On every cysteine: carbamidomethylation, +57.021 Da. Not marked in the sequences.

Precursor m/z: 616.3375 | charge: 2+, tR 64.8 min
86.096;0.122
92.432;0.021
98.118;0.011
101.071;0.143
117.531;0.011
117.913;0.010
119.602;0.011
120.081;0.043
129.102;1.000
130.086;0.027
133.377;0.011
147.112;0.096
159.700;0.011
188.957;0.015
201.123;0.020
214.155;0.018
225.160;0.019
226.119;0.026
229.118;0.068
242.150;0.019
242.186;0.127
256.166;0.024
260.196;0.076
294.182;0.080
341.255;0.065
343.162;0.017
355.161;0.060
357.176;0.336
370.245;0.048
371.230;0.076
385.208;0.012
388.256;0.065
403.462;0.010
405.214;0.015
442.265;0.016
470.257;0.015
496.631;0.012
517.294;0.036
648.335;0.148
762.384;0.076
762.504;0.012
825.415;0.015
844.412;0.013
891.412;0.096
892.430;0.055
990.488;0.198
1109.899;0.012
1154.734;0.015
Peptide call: LKVENPQEFK
Conf.: 99%
Other contenders: -
PTMs: none; Molecular formula: C56H90N14O17; Monoisotopic mass: 1230.6608 Da; Precursor mass error: -0.3 ppm; Backbone bonds with an ion: 6 of 9; Protein: Transcription termination factor Rho (rho, P56466); Protein positions: 43-52; Species: Helicobacter pylori; Neutral mass: 1230.660 Da; Residues whose order the peaks leave open: L1-K2, P6-E8
Explained peaks: [(129.102, "y1-H2O"), (990.488, "y8"), (648.335, "y5"), (101.071, "immonium Q"), (242.186, "b2"), (86.096, "immonium L/I"), (147.112, "y1"), (891.412, "y7"), (294.182, "y2"), (762.384, "y6"), (341.255, "b3"), (355.161, "internal PQE"), (120.081, "immonium F"), (130.086, "y1-NH3"), (225.160, "b2-NH3"), (343.162, "internal VEN"), (405.214, "y3-H2O")]

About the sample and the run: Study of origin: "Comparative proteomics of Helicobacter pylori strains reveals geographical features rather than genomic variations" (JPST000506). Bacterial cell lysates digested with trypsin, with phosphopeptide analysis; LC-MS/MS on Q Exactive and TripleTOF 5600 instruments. Conditions of this sample: organism: Helicobacter pylori. The digest was prepared with trypsin.